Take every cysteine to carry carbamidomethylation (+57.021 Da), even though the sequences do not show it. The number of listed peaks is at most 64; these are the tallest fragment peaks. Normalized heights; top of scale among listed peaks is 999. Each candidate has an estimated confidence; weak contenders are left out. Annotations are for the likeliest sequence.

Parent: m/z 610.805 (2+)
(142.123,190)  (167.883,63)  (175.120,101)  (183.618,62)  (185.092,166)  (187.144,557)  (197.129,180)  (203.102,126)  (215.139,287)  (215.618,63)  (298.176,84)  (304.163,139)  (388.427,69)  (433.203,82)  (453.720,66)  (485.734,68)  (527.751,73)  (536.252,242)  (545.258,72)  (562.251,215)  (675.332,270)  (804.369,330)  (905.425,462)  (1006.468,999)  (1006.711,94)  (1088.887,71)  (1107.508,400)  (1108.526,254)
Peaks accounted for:
m/z 175.12: y1+ +R
m/z 304.16: y2+ +E
m/z 433.20: y3+ +E
m/z 562.25: y4+ +E
m/z 675.33: y5+ +L
m/z 804.37: y6+ +E
m/z 905.43: y7+ +T
m/z 1006.47: y8+ +T
m/z 1107.51: y9+ +T
m/z 215.14: b2+ +IT
m/z 545.26: y9-H2O++
m/z 197.13: b2-H2O+
m/z 298.18: b3-H2O+
m/z 187.14: a2+
m/z 185.09: TT-H2O internal
m/z 203.10: TT internal
Best candidate: ITTTELEEER (confidence 99%)
PTMs: none | Molecular formula: C50H85N13O22 | Bond coverage: 9 of 9 | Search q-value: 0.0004 | Taxon: Hypsibius exemplaris | Neutral mass: 1219.595 Da | Residues the ladder does not order: none

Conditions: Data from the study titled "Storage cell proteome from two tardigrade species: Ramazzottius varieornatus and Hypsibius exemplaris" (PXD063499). Organisms in this study: Ramazzottius varieornatus and Hypsibius exemplaris. Recorded for this sample: material: storage cells; treatment: starved 48 h. Digestion enzyme: trypsin. Instrument: Orbitrap Exploris 480, HCD.